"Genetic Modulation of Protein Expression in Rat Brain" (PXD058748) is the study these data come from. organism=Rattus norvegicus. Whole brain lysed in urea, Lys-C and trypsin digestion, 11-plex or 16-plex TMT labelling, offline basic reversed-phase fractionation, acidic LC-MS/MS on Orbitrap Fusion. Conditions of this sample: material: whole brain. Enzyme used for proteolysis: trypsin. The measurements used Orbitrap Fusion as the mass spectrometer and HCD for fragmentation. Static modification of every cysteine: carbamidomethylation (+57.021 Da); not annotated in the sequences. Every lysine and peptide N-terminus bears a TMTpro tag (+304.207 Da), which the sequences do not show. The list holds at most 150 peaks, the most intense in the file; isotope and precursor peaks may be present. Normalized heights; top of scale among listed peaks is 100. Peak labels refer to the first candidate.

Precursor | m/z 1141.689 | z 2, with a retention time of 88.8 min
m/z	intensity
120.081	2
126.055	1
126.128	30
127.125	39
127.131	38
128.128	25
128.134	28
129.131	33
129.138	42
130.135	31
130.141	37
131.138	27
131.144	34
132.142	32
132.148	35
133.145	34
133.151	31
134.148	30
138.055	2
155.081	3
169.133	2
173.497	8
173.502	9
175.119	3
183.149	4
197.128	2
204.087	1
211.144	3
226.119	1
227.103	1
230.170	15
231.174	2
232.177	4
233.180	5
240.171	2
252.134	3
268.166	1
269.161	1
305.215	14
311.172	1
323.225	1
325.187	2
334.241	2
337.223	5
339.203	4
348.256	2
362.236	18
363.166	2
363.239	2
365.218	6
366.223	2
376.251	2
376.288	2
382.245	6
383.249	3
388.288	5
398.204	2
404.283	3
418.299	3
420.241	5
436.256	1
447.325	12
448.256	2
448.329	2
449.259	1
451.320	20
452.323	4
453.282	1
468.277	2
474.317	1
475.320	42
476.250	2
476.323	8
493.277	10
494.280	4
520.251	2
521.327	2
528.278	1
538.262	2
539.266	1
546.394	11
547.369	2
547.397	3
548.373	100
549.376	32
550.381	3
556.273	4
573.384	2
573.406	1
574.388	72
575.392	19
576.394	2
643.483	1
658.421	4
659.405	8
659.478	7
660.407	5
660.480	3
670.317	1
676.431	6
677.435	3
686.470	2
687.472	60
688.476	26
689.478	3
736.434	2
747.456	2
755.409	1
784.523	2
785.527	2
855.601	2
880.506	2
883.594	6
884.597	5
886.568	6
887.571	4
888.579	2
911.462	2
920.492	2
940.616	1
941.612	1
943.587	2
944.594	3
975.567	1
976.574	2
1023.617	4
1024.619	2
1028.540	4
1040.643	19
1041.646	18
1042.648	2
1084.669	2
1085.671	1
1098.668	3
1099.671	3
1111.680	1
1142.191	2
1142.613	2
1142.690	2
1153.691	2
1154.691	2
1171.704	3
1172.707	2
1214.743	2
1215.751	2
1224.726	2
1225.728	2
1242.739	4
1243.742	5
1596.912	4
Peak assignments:
* 451.320 = y(1)+ +K
* 548.373 = y(2)+ +P
* 676.431 = y(3)+ +Q
* 886.568 = y(5)+ +PL
* 943.587 = y(6)+ +G
* 1040.643 = y(7)+ +P
* 1111.680 = y(8)+ +A
* 362.236 = b(1)+ +G
* 475.320 = b(2)+ +L
* 574.388 = b(3)+ +V
* 687.472 = b(4)+ +L
* 784.523 = b(5)+ +P
* 883.594 = b(6)+ +V
* 940.616 = b(7)+ +G
* 1084.669 = b(9)+ +GS
* 1171.704 = b(10)+ +S
* 1242.739 = b(11)+ +A
* 658.421 = y(3)-H2O+
* 659.405 = y(3)-NH3+
* 1023.617 = y(7)-NH3+
* 1153.691 = b(10)-H2O+
* 1224.726 = b(11)-H2O+
* 334.241 = a(1)+
* 447.325 = a(2)+
* 546.394 = a(3)+
* 659.478 = a(4)+
* 855.601 = a(6)+
* 1214.743 = a(11)+
* 155.081 = PG internal
* 169.133 = PV-CO internal
* 183.149 = LP-CO internal
* 197.128 = PV internal
* 211.144 = LP internal
* 226.119 = QP internal
* 252.134 = PGP internal
* 268.166 = GPL internal
* 311.172 = PVGG internal
* 339.203 = PLQ internal
* 365.218 = PGPL internal
* 398.204 = PVGGS internal
* 436.256 = PLQP internal
* 493.277 = PGPLQ internal
* 305.215 = intact tag
* 126.128 = tag reporter
* 127.125 = tag reporter
* 127.131 = tag reporter
* 128.128 = tag reporter
* 128.134 = tag reporter
* 129.131 = tag reporter
* 129.138 = tag reporter
* 130.135 = tag reporter
* 130.141 = tag reporter
* 131.138 = tag reporter
* 131.144 = tag reporter
* 132.142 = tag reporter
* 132.148 = tag reporter
* 133.145 = tag reporter
* 133.151 = tag reporter
* 134.148 = tag reporter
* 363.239 = b(1)+ M+1
* 366.223 = PGPL internal M+1
* 448.329 = a(2)+ M+1
* 452.323 = y(1)+ M+1
* 476.323 = b(2)+ M+1
* 494.280 = PGPLQ internal M+1
* 547.397 = a(3)+ M+1
* 549.376 = y(2)+ M+1
* 550.381 = y(2)+ M+2
* 575.392 = b(3)+ M+1
* 576.394 = b(3)+ M+2
* 660.407 = y(3)-NH3+ M+1
* 660.480 = a(4)+ M+1
* 677.435 = y(3)+ M+1
* 688.476 = b(4)+ M+1
* 689.478 = b(4)+ M+2
* 785.527 = b(5)+ M+1
* 884.597 = b(6)+ M+1
* 887.571 = y(5)+ M+1
* 888.579 = y(5)+ M+2
* 941.612 = b(7)+ M+1
* 1024.619 = y(7)-NH3+ M+1
* 1041.646 = y(7)+ M+1
* 1042.648 = y(7)+ M+2
* 1085.671 = b(9)+ M+1
* 1154.691 = b(10)-H2O+ M+1
* 1172.707 = b(10)+ M+1
* 1215.751 = a(11)+ M+1
* 1225.728 = b(11)-H2O+ M+1
* 1243.742 = b(11)+ M+1
Proposed peptides:
* GLVLPVGGSSAPGPLQPK	0.99
Modifications: only the fixed ones
Cleavages seen: 15 of 17